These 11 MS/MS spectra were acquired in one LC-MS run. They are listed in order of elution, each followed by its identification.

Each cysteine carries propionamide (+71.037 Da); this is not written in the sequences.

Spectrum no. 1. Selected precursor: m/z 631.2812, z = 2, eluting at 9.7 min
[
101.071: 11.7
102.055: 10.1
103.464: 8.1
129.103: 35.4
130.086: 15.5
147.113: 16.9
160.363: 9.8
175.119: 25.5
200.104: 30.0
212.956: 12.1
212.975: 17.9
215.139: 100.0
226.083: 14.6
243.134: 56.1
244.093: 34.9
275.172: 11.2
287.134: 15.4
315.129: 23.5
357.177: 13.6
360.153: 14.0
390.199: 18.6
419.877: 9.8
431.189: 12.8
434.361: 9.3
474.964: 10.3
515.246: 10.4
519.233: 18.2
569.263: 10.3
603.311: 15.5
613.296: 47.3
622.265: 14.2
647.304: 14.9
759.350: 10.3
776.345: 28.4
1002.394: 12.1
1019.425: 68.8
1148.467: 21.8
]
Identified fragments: 147.113 is y1, 275.172 is y2, 519.233 is y4, 647.304 is y5, 776.345 is y6, 1019.425 is y8, 1148.467 is y9, 243.134 is b2, 357.177 is b3, 129.103 is y1-H2O, 130.086 is y1-NH3, 1002.394 is y8-NH3, 215.139 is a2, 226.083 is int. EN-H2O, 244.093 is int. EN, 101.071 is imm(Q), 102.055 is imm(E)
Peptide: IENEEQDEQK (firm, 99%)

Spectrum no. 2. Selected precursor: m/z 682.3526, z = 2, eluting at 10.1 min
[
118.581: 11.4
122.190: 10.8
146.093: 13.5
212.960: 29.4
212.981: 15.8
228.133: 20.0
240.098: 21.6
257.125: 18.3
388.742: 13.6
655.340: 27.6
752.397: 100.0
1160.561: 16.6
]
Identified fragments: 655.340 is y6, 752.397 is y7, 228.133 is b2, 257.125 is int. QQ
Peptide: VQQQQPPPGEQK (good, 90%)

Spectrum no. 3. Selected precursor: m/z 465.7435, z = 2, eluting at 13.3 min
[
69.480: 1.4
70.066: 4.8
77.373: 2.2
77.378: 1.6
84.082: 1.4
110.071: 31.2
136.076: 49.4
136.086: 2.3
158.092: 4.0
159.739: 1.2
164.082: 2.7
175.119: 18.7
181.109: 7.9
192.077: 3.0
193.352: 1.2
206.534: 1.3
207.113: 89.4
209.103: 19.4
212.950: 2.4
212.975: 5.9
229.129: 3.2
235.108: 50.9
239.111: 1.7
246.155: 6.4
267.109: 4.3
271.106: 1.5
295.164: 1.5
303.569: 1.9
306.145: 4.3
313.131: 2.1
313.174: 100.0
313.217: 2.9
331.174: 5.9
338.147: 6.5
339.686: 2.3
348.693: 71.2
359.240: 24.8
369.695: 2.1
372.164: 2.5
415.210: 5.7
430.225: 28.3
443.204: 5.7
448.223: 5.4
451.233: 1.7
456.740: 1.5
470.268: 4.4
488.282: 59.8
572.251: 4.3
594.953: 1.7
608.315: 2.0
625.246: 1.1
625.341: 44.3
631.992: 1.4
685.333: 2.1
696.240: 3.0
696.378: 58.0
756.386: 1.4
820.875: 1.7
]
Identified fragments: 175.119 is y1, 246.155 is y2, 359.240 is y3, 488.282 is y4, 625.341 is y5, 313.174 is y5++, 696.378 is y6, 348.693 is y6++, 430.225 is y7++, 235.108 is b2, 306.145 is b3, 443.204 is b4, 572.251 is b5, 685.333 is b6, 158.092 is y1-NH3, 229.129 is y2-NH3, 470.268 is y4-H2O, 608.315 is y5-NH3, 339.686 is y6-H2O++, 207.113 is a2, 415.210 is a4, 456.740 is precursor-H2O++, 181.109 is int. AH-CO, 209.103 is int. AH, 267.109 is int. HE, 338.147 is int. AHE, 372.164 is int. YAH, 451.233 is int. AHEL, 110.071 is imm(H), 136.076 is imm(Y)
Peptide: AYAHELAR (firm, 99%)

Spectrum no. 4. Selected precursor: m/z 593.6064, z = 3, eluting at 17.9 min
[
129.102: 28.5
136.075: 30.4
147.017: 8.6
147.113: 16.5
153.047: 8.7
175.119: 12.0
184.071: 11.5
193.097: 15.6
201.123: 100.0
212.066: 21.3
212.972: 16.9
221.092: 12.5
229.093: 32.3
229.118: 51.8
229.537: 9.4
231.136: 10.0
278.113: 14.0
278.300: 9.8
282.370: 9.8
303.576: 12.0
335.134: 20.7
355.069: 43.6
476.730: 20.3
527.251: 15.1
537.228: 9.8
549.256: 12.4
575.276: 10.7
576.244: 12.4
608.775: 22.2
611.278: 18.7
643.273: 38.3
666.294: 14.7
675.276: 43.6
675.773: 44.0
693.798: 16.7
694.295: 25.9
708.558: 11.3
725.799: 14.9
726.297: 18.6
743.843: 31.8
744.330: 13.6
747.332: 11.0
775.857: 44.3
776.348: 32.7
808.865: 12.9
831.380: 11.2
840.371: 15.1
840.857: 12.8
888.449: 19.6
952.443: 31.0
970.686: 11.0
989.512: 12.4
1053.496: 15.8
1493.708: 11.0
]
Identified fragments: 147.113 is y1, 952.443 is y9, 476.730 is y9++, 1053.496 is y10, 527.251 is y10++, 608.775 is y11++, 747.332 is y13++, 775.857 is y14++, 840.371 is y15++, 229.118 is b2, 726.297 is b6, 129.102 is y1-H2O, 888.449 is y9-CH4SO, 743.843 is y14-CH4SO++, 831.380 is y15-H2O++, 201.123 is a2, 335.134 is int. GYN, 136.075 is imm(Y)
Peptide: VEGYNYTGM[+15.9949]GNSTNKK (good, 90%)

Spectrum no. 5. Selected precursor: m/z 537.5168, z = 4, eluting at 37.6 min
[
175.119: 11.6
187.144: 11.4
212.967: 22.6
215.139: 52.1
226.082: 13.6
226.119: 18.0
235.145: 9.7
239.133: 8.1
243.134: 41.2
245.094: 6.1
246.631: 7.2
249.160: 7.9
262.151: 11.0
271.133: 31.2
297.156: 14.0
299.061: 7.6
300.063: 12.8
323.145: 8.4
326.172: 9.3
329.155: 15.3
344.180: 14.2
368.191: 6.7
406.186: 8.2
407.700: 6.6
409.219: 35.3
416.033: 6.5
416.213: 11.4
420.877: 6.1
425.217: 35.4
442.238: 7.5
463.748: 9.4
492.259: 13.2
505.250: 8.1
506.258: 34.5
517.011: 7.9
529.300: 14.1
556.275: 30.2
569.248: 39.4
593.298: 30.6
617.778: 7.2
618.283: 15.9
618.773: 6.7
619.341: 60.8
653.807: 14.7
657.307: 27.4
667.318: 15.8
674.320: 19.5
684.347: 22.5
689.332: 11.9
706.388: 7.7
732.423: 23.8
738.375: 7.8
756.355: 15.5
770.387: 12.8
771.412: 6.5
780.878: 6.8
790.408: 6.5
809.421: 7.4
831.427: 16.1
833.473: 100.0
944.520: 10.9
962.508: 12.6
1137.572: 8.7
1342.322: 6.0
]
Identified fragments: 175.119 is y1, 262.151 is y2, 409.219 is y3, 657.307 is y5, 329.155 is y5++, 770.387 is y6, 1137.572 is y10, 323.145 is b4, 569.248 is b6, 689.332 is b14++, 492.259 is y4-CH4SO, 297.156 is y5-CH4SO++, 706.388 is y6-CH4SO, 406.186 is b5-CH4SO, 505.250 is b6-CH4SO
Peptide: GAGHM[+15.9949]VPTDKPQAALTM[+15.9949]FSR (good, 90%)

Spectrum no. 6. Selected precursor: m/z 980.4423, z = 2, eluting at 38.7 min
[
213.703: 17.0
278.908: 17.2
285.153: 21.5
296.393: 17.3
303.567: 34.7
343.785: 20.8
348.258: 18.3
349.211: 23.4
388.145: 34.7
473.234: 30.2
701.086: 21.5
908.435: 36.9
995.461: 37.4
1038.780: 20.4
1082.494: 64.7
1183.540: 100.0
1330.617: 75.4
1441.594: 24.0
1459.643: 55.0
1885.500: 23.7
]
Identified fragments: 349.211 is y3, 908.435 is y9, 995.461 is y10, 1082.494 is y11, 1183.540 is y12, 1330.617 is y13, 1459.643 is y14, 388.145 is b4, 285.153 is int. NGL
Peptide: SENGLEFTSSGSANTETTK (good, 90%)

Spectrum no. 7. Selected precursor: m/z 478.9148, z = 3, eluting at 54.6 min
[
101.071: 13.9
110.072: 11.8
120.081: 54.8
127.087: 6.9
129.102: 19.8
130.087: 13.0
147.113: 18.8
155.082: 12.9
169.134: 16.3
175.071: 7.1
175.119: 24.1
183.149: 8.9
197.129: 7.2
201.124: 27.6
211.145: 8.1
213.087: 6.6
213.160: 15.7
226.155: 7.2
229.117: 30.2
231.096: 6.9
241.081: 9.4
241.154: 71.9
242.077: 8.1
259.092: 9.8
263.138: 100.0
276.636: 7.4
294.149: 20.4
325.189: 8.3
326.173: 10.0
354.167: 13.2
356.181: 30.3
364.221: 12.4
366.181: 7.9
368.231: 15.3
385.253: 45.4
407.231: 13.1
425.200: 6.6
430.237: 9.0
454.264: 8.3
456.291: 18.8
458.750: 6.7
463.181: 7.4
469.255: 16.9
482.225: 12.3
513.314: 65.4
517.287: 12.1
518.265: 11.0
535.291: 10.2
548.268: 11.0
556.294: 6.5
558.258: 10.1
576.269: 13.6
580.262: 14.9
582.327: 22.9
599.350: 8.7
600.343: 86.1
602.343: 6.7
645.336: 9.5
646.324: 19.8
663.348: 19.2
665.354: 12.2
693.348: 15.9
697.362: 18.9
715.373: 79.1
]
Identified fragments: 147.113 is y1, 294.149 is y2, 407.231 is y3, 535.291 is y4, 663.348 is y5, 430.237 is y7++, 458.750 is y8++, 259.092 is b2, 576.269 is b5, 129.102 is y1-H2O, 130.087 is y1-NH3, 518.265 is y4-NH3, 599.350 is y5-CH4SO, 646.324 is y5-NH3, 241.081 is b2-H2O, 354.167 is b3-H2O, 558.258 is b5-H2O, 231.096 is a2, 548.268 is a5, 325.189 is int. PVQ, 101.071 is imm(Q), 120.081 is imm(F)
Peptide: EEIFGPVQQIM[+15.9949]K (firm, 99%)

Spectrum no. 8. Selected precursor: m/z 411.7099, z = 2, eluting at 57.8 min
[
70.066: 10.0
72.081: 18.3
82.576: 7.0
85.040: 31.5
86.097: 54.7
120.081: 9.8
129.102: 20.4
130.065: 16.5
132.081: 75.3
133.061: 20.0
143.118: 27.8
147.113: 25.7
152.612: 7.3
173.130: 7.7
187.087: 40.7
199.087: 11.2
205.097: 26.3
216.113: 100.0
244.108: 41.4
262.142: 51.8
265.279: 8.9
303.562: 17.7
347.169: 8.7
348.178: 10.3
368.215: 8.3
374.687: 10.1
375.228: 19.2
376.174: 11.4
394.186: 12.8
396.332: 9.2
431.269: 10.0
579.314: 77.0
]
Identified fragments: 147.113 is y1, 262.142 is y2, 375.228 is y3, 579.314 is y5, 244.108 is b2, 129.102 is y1-H2O, 374.687 is y6-NH3++, 216.113 is a2, 205.097 is int. GF, 86.097 is imm(L/I), 120.081 is imm(F)
Peptide: GWGFLDK (firm, 98%)

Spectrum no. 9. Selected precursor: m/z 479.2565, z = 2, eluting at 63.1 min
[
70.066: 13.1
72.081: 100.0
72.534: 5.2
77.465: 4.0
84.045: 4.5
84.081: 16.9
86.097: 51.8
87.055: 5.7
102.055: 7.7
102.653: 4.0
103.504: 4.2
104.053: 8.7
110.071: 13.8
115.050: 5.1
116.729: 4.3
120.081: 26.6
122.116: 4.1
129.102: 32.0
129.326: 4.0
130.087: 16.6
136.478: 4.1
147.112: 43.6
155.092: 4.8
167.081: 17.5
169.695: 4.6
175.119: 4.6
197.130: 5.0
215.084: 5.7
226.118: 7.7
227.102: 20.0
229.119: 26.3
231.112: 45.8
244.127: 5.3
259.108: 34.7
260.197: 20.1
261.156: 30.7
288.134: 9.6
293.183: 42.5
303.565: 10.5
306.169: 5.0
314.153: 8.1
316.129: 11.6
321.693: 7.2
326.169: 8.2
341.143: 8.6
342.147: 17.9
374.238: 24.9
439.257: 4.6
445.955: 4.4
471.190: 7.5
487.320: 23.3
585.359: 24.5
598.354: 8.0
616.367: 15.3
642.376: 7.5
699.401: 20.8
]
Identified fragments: 147.112 is y1, 261.156 is y2, 374.238 is y3, 487.320 is y4, 616.367 is y5, 342.147 is b3, 471.190 is b4, 129.102 is y1-H2O, 130.087 is y1-NH3, 244.127 is y2-NH3, 598.354 is y5-H2O, 84.045 is a1, 215.084 is a2, 314.153 is a3, 229.119 is int. VE, 72.081 is imm(V), 84.081 is imm(K-NH3), 86.097 is imm(L/I), 87.055 is imm(N), 102.055 is imm(E), 104.053 is imm(M)
Peptide: [-17.0265]-QMVEILNK (firm, 99%)

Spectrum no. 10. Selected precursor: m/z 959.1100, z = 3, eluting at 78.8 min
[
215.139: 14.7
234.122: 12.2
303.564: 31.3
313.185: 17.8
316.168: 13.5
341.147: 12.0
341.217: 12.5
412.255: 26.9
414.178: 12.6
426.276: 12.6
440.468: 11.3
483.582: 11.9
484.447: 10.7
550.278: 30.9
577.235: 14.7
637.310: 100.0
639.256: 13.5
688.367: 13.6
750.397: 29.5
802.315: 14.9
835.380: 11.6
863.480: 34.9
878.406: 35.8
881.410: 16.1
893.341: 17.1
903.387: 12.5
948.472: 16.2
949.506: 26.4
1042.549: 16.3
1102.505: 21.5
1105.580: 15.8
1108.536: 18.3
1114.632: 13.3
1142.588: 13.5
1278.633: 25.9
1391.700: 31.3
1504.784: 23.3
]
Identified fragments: 550.278 is y4, 637.310 is y5, 750.397 is y6, 863.480 is y7, 1105.580 is y9, 878.406 is y14++, 639.256 is b6-NH3, 802.315 is b7-NH3, 1102.505 is b10-H2O, 341.147 is int. PNE, 414.178 is int. NPMA
Peptide: QNPMANYTSIPNEYM[+15.9949]NQLISPFMR (good, 90%)

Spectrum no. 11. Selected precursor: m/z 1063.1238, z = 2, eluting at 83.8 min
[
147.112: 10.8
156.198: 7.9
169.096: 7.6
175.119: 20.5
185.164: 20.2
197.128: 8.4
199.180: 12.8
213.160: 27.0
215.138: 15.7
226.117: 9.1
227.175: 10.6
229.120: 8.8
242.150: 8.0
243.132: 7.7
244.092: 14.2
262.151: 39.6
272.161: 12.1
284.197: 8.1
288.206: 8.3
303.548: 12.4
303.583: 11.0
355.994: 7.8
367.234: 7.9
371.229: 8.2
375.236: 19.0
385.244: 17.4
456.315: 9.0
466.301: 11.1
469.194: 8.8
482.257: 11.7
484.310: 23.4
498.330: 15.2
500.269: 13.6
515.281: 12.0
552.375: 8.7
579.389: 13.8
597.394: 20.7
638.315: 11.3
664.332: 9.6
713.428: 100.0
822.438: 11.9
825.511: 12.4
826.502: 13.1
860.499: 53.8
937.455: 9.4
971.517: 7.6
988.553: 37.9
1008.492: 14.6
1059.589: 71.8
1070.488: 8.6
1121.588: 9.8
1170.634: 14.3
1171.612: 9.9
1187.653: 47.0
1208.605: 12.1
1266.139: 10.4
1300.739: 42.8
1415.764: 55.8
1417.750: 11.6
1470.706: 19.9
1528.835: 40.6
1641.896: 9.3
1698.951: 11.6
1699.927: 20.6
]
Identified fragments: 175.119 is y1, 262.151 is y2, 375.236 is y3, 713.428 is y6, 860.499 is y7, 988.553 is y8, 1059.589 is y9, 1187.653 is y10, 1300.739 is y11, 1415.764 is y12, 1528.835 is y13, 1698.951 is y15, 213.160 is b2, 484.310 is b5, 597.394 is b6, 825.511 is b8, 971.517 is y8-NH3, 1170.634 is y10-NH3, 466.301 is b5-H2O, 579.389 is b6-H2O, 185.164 is a2, 456.315 is a5, 197.128 is int. LT-H2O, 199.180 is int. LL-CO, 215.138 is int. LT, 226.117 is int. PQ, 227.175 is int. LL, 229.120 is int. LD, 242.150 is int. LQ, 272.161 is int. LTG, 284.197 is int. GLL, 385.244 is int. LLTG
Peptide: VLLTGLLDLQAQFPQLISR (firm, 99%)

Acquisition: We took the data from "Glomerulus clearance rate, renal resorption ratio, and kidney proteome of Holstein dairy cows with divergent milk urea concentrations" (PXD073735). Species sampled: Bos taurus. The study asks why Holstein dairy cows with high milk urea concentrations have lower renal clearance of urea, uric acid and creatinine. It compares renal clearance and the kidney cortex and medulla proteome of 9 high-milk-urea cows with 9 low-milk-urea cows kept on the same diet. Sample details: strain: German Holstein; material: kidney cortex and medulla; medium: total mixed ration, 15% crude protein. The digestion used trypsin. For these measurements the instrument was Q Exactive HF.